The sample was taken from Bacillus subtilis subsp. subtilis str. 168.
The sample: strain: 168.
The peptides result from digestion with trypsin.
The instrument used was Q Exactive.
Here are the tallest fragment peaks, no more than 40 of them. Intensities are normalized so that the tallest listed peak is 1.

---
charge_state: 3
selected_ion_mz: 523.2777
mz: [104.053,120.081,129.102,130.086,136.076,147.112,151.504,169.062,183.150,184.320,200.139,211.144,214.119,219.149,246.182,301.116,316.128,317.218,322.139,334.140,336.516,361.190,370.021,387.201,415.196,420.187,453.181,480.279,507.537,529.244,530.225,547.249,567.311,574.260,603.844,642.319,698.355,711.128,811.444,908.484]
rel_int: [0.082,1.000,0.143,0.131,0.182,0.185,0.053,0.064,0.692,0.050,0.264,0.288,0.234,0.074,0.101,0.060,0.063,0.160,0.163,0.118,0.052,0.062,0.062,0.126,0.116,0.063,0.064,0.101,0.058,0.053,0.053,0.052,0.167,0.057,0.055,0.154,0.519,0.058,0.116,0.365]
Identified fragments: {"147.11": "y1 +K", "246.18": "y2 +V", "317.22": "y3 +A", "480.28": "y4 +Y", "567.31": "y5 +S", "698.36": "y6 +M", "811.44": "y7 +I", "908.48": "y8 +P", "334.14": "b3 +EGF", "547.25": "b5 +VN", "129.10": "y1-H2O", "130.09": "y1-NH3", "169.06": "b2-H2O", "316.13": "b3-H2O", "415.20": "b4-H2O", "529.24": "b5-H2O", "530.23": "b5-NH3", "642.32": "b6-H2O", "183.15": "internal IP-CO", "211.14": "internal IP", "214.12": "internal VN", "322.14": "internal SYA", "453.18": "internal MSYA", "104.05": "imm. M", "120.08": "imm. F", "136.08": "imm. Y"}
Assignment: EGFVNIPIMSYAVK - secure, 99%
PTMs: none
Molecular formula: C73H114N16O20S
Precursor error: -0.2 ppm
Cleavages seen: 10 of 13
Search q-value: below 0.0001
Precursor neutral mass: 1566.811 Da
Order not fixed by the main ion series: E1-F3, V4-N5